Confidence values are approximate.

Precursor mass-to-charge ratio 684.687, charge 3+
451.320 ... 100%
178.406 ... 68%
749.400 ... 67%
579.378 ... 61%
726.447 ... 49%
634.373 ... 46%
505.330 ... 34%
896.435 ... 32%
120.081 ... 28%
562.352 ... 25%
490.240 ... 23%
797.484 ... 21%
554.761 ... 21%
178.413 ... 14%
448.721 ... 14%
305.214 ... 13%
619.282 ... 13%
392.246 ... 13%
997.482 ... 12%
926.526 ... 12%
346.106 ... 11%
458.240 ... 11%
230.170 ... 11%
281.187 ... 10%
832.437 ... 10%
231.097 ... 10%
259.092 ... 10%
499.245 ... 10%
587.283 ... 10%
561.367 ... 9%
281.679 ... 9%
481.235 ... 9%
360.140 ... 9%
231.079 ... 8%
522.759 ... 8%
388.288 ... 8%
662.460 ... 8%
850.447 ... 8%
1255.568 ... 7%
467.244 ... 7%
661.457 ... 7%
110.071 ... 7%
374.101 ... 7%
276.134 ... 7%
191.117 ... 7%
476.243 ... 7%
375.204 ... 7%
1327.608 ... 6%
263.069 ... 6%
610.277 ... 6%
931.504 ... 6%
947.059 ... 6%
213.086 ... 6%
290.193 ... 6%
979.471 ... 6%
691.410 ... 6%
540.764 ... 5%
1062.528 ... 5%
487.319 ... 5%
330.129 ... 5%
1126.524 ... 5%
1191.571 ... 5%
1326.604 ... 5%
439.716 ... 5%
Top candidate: (+304.21)-SIEDM(+15.99)TEEAFQK(+304.21)
Probability: 99%
Modifications: a TMTpro tag on the N-terminus, oxidation on M5 and a TMTpro tag on K12
Calculated monoisotopic mass: 2051.0378 Da
Matched intensity: 65%
Backbone bonds with an ion: 11 of 11
Protein: Insulin-degrading enzyme (IDE, P14735)
Taxon: Homo sapiens
Stretches of unproven order: none
Peak labels:
451.320 → y1
749.400 → b4
579.378 → y2
726.447 → y3
634.373 → b3
505.330 → b2
896.435 → b5
120.081 → imm F
562.352 → y2-NH3
797.484 → y4
305.214 → intact tag
392.246 → b1
997.482 → b6
926.526 → y5
832.437 → b5-CH4SO
231.097 → internal TE
259.092 → internal EE
561.367 → y2-H2O
281.679 → y2-NH3²⁺
360.140 → internal TEE
1255.568 → b8
276.134 → internal FQ
1327.608 → b9 isotope
263.069 → internal DM(+15.99)
213.086 → internal TE-H2O
290.193 → y2²⁺
979.471 → b6-H2O
1062.528 → b7-CH4SO
487.319 → b2-H2O
330.129 → internal EEA
1126.524 → b7
1191.571 → b8-CH4SO
1326.604 → b9

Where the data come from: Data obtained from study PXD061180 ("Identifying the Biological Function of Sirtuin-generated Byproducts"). Sample origin: Homo sapiens. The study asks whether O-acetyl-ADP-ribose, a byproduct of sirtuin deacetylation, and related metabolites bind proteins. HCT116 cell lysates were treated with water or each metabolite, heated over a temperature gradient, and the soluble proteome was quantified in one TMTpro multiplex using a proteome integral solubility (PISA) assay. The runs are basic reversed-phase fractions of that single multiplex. Sample conditions: strain: HCT116; material: cell lysate; extract: soluble fraction after 48-58 °C heat gradient; multiplexed treatments: water control, O-acetyl-ADP-ribose, ADP-ribose, nicotinamide, NAD, AMP (1 mM each). Digestion of the proteins employed trypsin. MS2 spectra: HCD, acquired on Orbitrap Fusion Lumos.